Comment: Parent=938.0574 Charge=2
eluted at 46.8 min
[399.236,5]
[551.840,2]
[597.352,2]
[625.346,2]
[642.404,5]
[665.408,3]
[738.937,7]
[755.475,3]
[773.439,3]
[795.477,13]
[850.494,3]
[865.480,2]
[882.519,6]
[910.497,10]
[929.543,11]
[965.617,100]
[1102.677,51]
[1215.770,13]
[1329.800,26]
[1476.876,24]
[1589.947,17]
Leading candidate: WVLFNLHPLLSIGLPR
Estimated confidence: very strong, 99%
Chemical formula: C92H143N23O19; Theoretical neutral mass: 1874.0931 Da; Error: +3.8 ppm; Explained intensity: 95%; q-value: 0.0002; Neutral mass: 1874.100 Da; Residues the ladder does not order: W1-V2, P8-L9, S11-R16
Labelled peaks: 399.236 -> b3 | 551.840 -> y10²⁺ | 642.404 -> y6 | 665.408 -> y12²⁺ | 738.937 -> y13²⁺ | 755.475 -> y7 | 773.439 -> b6 | 795.477 -> y14²⁺ | 910.497 -> b7 | 929.543 -> precursor-NH3²⁺ | 965.617 -> y9 | 1102.677 -> y10 | 1215.770 -> y11 | 1329.800 -> y12 | 1476.876 -> y13 | 1589.947 -> y14

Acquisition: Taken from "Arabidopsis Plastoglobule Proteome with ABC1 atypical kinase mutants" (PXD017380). Organism: Arabidopsis thaliana. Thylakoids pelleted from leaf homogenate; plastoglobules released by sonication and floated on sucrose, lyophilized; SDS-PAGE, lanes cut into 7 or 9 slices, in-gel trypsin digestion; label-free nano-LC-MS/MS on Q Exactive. Sample details: strain: Col-0; time: 2.5 weeks growth; medium: soil, 16 hour photoperiod. The protease used was trypsin. Tandem mass spectra were obtained on Q Exactive.